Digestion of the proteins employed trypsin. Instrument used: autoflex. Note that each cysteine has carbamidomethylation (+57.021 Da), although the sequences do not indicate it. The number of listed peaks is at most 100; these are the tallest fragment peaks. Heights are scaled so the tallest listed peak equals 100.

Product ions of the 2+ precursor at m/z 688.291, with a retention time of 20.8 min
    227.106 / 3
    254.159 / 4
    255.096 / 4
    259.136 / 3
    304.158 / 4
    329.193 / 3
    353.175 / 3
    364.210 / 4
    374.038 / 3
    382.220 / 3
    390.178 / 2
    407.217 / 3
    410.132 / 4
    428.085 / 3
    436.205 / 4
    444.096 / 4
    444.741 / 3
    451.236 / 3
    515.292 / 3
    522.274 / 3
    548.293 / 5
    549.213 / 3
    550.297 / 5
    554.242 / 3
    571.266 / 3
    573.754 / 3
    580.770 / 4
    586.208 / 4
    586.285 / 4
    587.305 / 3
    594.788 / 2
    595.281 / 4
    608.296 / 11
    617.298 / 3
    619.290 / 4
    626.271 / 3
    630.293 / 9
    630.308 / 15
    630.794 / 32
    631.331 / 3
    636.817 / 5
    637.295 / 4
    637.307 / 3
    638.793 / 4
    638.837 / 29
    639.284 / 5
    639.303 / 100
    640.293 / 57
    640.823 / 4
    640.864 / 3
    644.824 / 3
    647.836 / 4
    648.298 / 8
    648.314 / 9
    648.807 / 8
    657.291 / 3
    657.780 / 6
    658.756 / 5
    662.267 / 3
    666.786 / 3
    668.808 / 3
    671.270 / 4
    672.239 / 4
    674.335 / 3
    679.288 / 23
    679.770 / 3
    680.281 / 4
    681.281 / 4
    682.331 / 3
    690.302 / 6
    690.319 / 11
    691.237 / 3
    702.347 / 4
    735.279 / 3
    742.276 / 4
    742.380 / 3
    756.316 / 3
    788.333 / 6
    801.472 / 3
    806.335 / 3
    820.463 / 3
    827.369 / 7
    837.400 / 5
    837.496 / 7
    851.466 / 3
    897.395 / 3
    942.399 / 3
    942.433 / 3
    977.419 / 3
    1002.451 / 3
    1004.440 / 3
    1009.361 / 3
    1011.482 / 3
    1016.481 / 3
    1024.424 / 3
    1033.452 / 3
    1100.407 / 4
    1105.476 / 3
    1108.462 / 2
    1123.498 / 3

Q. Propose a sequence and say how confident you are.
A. RPQS(ph)ADAYMTR
Conf.: near certain, 99%

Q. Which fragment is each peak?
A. {"y7": 827.369, "b2": 254.159, "b3": 382.220, "b4": 549.213, "b6": 735.279, "b7": 806.335, "b9": 1100.407, "y2-NH3": 259.136, "y3-NH3": 390.178, "b3-H2O": 364.210, "b4-H3PO4": 451.236, "b5-H3PO4": 522.274, "b6-H3PO4": 637.307, "b8-H3PO4++": 436.205, "b9-H3PO4": 1002.451, "prec-H3PO4++": 639.303, "prec-H2O++": 679.288, "prec-NH3++": 679.770}